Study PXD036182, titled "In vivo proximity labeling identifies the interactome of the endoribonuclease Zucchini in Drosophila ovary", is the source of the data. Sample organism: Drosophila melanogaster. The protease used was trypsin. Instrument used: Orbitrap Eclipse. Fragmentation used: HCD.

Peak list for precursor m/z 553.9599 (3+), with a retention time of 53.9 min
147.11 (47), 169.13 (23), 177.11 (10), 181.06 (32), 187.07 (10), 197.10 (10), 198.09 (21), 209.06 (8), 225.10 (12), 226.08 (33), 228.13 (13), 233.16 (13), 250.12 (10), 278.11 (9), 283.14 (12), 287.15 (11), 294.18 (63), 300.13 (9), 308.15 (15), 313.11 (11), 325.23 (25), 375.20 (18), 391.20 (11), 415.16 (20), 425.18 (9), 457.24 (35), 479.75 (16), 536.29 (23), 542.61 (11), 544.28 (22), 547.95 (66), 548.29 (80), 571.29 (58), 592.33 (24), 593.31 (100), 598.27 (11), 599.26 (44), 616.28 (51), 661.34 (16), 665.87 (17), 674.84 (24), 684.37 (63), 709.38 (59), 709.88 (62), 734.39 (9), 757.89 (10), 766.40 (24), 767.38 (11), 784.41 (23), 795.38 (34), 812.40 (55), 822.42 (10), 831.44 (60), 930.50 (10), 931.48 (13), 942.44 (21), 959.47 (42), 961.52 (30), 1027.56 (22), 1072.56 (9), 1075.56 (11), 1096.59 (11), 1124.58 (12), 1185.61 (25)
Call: QNSFRPVFLNYFK (99%)
Modified residues: none; Theoretical neutral mass: 1658.8569 Da; Precursor error: +0.6 ppm; Cleavages seen: 12 of 12; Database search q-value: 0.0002
Peak assignments:
| m/z | ion |
|---|---|
| 593.31 | b10-H2O²⁺ |
| 548.29 | prec-H2O³⁺ iso1 |
| 547.95 | prec-H2O³⁺ |
| 684.37 | y5 |
| 294.18 | y2 |
| 709.88 | y11²⁺ iso1 |
| 831.44 | y6 |
| 709.38 | y11²⁺ |
| 571.29 | y4 |
| 812.40 | b7-NH3 |
| 616.28 | b5-NH3 |
| 147.11 | y1 |
| 959.47 | b8-NH3 |
| 457.24 | y3 |
| 226.08 | b2-NH3 |
| 1185.61 | b10-H2O |
| 674.84 | b11-H2O²⁺ |
| 766.40 | y12²⁺ |
| 592.33 | y9²⁺ |
| 536.29 | b9-H2O²⁺ |
| 1027.56 | y8 |
| 375.20 | internal-FLN |
| 665.87 | y10²⁺ |
| 479.75 | b8-H2O²⁺ |
| 308.15 | b5-H2O²⁺ |
| 228.13 | internal-LN |
| 225.10 | b2-H2O |
| 391.20 | internal-LNY |
| 313.11 | b3-NH3 |
| 250.12 | internal-NY-CO |
| 930.50 | y7 |
| 757.89 | y12-NH3²⁺ |
| 278.11 | internal-NY |
| 734.39 | internal-PVFLNY |
| 425.18 | internal-NYF |